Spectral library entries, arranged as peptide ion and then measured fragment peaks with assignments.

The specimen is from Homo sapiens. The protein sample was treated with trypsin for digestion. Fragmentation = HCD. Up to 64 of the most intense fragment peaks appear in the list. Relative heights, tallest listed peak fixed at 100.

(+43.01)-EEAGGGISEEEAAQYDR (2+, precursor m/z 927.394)
120.081 | 2
132.768 | 2
145.060 | 3 "a_1+"
155.120 | 2
173.056 | 23 "b_1+"
175.119 | 17 "y_1+"
208.483 | 3
241.198 | 4
243.109 | 4 "int AGGG"
257.161 | 4
263.139 | 7
284.090 | 5 "b_2-H2O+"
290.145 | 4 "y_2+"
302.097 | 34 "b_2+"
328.197 | 5
352.293 | 4
352.338 | 5
373.135 | 22 "b_3+"
378.360 | 4
430.157 | 17 "b_4+"
453.208 | 22 "y_3+"
457.242 | 6
469.170 | 6 "b_5-H2O+"
487.178 | 15 "b_5+"
544.199 | 33 "b_6+"
581.267 | 24 "y_4+"
622.943 | 5
652.302 | 21 "y_5+"
657.276 | 7 "b_7+"
723.335 | 31 "y_6+"
768.369 | 5
852.381 | 22 "y_7+"
981.427 | 31 "y_8+"
1110.454 | 21 "y_9+"
1180.466 | 8 "y_10-NH3+"
1197.503 | 100 "y_10+"
1310.575 | 17 "y_11+"
1367.601 | 7 "y_12+"
1368.604 | 7 "y_12+ M+1"
1424.634 | 18 "y_13+"
1425.612 | 7
1481.642 | 35 "y_14+"
Est. probability: 99%

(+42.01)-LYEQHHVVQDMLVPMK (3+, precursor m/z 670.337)
110.071 | 13 "Imm-H"
120.081 | 6
128.107 | 74 "a_1+"
129.102 | 16 "y_1-H2O+"
130.086 | 11 "y_1-NH3+"
136.076 | 17 "Imm-Y"
147.113 | 24 "y_1+"
153.102 | 7
159.092 | 4
175.119 | 5
201.106 | 19 "int PM-CO"
229.101 | 14 "int PM"
244.093 | 4 "int QD"
244.166 | 8
245.165 | 14
263.114 | 24
273.160 | 15
278.153 | 20 "y_2+"
291.109 | 13
291.170 | 24 "a_2+"
301.155 | 9 "b_2-H2O+"
319.166 | 6 "b_2+"
343.161 | 4 "int VQD"
362.145 | 6
375.134 | 5 "int QDM"
375.206 | 100 "y_3+"
395.168 | 4 "int EQH"
425.696 | 10 "b_6++"
448.206 | 4 "b_3+"
474.275 | 9 "y_4+"
475.231 | 7 "b_7++"
487.229 | 5
532.225 | 5 "int EQHH"
568.760 | 13
587.285 | 4
588.792 | 4 "b_9++"
631.297 | 7
634.282 | 5
637.301 | 13 "b_10-H2O++"
646.307 | 47 "b_10++"
695.297 | 6
697.831 | 4
711.827 | 6 "b_11++"
713.326 | 7 "b_5+"
730.362 | 4
751.435 | 4
794.359 | 4
822.392 | 4
823.414 | 4
833.431 | 4 "y_7+"
850.400 | 8
869.405 | 5
922.497 | 4
949.473 | 4
961.504 | 5
973.470 | 5
1048.550 | 5
1048.665 | 10
1060.577 | 5
1095.587 | 3
1217.614 | 5
1316.688 | 4
1380.694 | 5
1479.766 | 5
Est. probability: 99%

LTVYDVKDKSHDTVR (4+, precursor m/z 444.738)
101.072 | 5
102.056 | 3
110.072 | 11 "Imm-H"
120.081 | 5
125.107 | 3
128.107 | 3
129.102 | 55
130.087 | 3
136.076 | 33 "Imm-Y"
142.123 | 9
147.113 | 3
149.045 | 12
152.107 | 5
155.118 | 3
167.055 | 15
169.134 | 3
173.129 | 45
175.119 | 12 "y_1+"
183.113 | 5
183.149 | 3
187.108 | 3
187.144 | 9 "a_2+"
197.129 | 3 "b_2-H2O+"
201.123 | 10
215.139 | 5 "b_2+"
223.063 | 3
225.043 | 5
226.119 | 4
228.171 | 3
233.093 | 2
235.143 | 9
244.128 | 3
251.103 | 3
272.171 | 2
279.097 | 8
314.165 | 4 "y_5++"
324.986 | 3
341.018 | 17
342.997 | 5
359.028 | 100
375.235 | 12 "y_3+"
378.167 | 3 "int VYD"
395.550 | 4 "y_10+++"
421.728 | 3 "y_7++"
429.088 | 4
458.224 | 2 "int DVKD"
479.242 | 6 "y_8++"
488.246 | 7 "y_12+++"
490.263 | 9 "y_4+"
497.322 | 2
534.776 | 3 "y_9-NH3++"
543.287 | 15 "y_9++"
583.818 | 2 "y_10-H2O++"
592.823 | 15 "y_10++"
621.288 | 3
627.322 | 8 "y_5+"
650.336 | 11 "y_11++"
714.353 | 16 "y_6+"
722.859 | 2 "y_12-H2O++"
731.867 | 13 "y_12++"
732.368 | 13 "y_12++ M+1"
842.447 | 11 "y_7+"
957.475 | 15 "y_8+"
1085.585 | 3
Est. probability: 99%

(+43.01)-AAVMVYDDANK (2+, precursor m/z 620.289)
120.081 | 15
129.102 | 20 "y_1-H2O+"
133.086 | 6
136.076 | 11 "Imm-Y"
143.082 | 2
147.113 | 4 "y_1+"
157.097 | 17
158.092 | 3 "a_2+"
171.113 | 2 "int AV"
175.119 | 4
186.087 | 100 "b_2+"
191.117 | 4
201.124 | 5
203.121 | 13 "int VM-CO"
211.143 | 3
226.117 | 3
229.118 | 4
231.116 | 12 "int VM"
235.108 | 4
238.467 | 2
242.150 | 4
244.092 | 3
244.129 | 4 "y_2-NH3+"
245.112 | 16
256.165 | 5
257.137 | 3
257.160 | 31 "a_3+"
261.155 | 18 "y_2+"
263.383 | 2
272.125 | 2
285.155 | 98 "b_3+"
286.136 | 4
286.162 | 5
316.164 | 3
332.192 | 18 "y_3+"
358.198 | 9
369.247 | 3
394.125 | 5 "int YDD"
401.160 | 3
416.196 | 29 "b_4+"
422.058 | 2
442.724 | 4
447.160 | 2
447.218 | 16 "y_4+"
515.263 | 4 "b_5+"
533.565 | 3
549.199 | 3
562.245 | 19 "y_5+"
573.264 | 17
580.185 | 3
604.353 | 4
641.274 | 4
725.309 | 80 "y_6+"
727.329 | 4
802.333 | 5
819.430 | 5
824.377 | 59 "y_7+"
873.365 | 16
884.438 | 12
955.418 | 91 "y_8+"
986.463 | 4
1054.485 | 8 "y_9+"
1125.523 | 4 "y_10+"
1126.532 | 4 "y_10+ M+1"
Est. probability: 99%

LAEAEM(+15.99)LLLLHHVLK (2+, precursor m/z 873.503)
110.071 | 20 "Imm-H"
129.102 | 13 "y_1-H2O+"
147.113 | 27 "y_1+"
157.134 | 61 "a_2+"
159.113 | 13
173.092 | 21
175.119 | 19
185.129 | 100 "b_2+"
187.144 | 14
197.129 | 13
201.087 | 47
209.140 | 14
215.140 | 12
237.135 | 25
260.197 | 39 "y_2+"
266.150 | 25
272.125 | 23 "int AEA"
275.125 | 25
277.085 | 22
284.160 | 40
286.177 | 13 "a_3+"
314.171 | 73 "b_3+"
330.129 | 15 "int EAE"
348.125 | 14 "int AEM(+15.99)"
356.184 | 15
359.265 | 22 "y_3+"
372.161 | 12
374.192 | 17 "int HHV"
385.208 | 26 "b_4+"
388.213 | 14
459.160 | 15
461.212 | 16
487.284 | 17
496.324 | 72 "y_4+"
501.301 | 15
514.259 | 16
597.300 | 19
600.375 | 26
633.397 | 56
661.303 | 19
710.393 | 12
713.466 | 18
716.339 | 17
746.489 | 34
774.394 | 17
826.556 | 14
859.497 | 16
859.583 | 38
972.574 | 17
972.675 | 34
987.408 | 13
987.513 | 23
1085.649 | 12
1085.772 | 18
1102.431 | 14
1102.552 | 20
1168.818 | 14
1173.466 | 19
1173.596 | 27
1232.828 | 13
1244.492 | 17
1244.640 | 20
1345.535 | 26
1345.704 | 26
Est. probability: 99%